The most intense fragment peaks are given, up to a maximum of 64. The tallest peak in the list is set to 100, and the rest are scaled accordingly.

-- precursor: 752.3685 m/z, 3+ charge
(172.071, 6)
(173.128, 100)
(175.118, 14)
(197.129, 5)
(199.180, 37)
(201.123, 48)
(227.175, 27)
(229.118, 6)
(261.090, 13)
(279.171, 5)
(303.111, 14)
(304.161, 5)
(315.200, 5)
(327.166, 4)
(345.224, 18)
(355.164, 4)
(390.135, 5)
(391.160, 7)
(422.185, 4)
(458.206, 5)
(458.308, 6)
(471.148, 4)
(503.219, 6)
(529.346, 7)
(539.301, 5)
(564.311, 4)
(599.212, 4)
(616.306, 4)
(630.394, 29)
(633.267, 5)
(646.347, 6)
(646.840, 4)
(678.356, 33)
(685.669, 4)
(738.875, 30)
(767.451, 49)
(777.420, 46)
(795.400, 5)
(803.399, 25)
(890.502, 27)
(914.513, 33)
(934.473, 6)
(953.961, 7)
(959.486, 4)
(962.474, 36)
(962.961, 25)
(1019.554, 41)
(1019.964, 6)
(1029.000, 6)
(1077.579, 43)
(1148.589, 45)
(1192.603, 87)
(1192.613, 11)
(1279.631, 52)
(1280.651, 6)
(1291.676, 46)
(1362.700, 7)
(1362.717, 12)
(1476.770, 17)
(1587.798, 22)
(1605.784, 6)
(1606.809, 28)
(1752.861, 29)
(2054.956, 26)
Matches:
1. SLMGNFENAVDYFHTALGLR, 99%
Molecular formula: C101H151N27O30S
Precursor error: -0.2 ppm
Share of listed intensity explained: 54%
Bonds covered: 16 of 19
Measured neutral mass: 2254.084 Da
Annotated peaks:
  172.071 int GN
  173.128 a2
  175.118 y1
  201.123 b2
  303.111 int MGN
  345.224 y3
  391.160 int NFE
  458.308 y4
  503.219 b5
  529.346 y5
  539.301 y9++
  630.394 y6
  633.267 b6-NH3
  646.347 y11++
  738.875 y13++
  767.451 y7
  803.399 y14++
  914.513 y8
  953.961 y17-NH3++
  962.474 y17++
  1077.579 y9
  1192.613 y10
  1291.676 y11
  1362.717 y12
  1476.770 y13
  1587.798 y14-H2O
  1605.784 y14
  1752.861 y15
  2054.956 y18

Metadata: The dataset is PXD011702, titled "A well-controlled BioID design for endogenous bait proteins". The analysed material came from Homo sapiens. The sample: strain: HCT116; material: cells; treatment: doxorubicin and biotin; dose: doxorubicin 1 µM; biotin 50 µM; time: 24 h; medium: McCoy's 5A with dialyzed FBS; extract: streptavidin enrichment of biotinylated proteins. Proteins were subjected to digestion with trypsin. Mass spectrometer: Q Exactive. Multiply charged fragments may be listed at their singly charged m/z, since the data were charge-deconvoluted.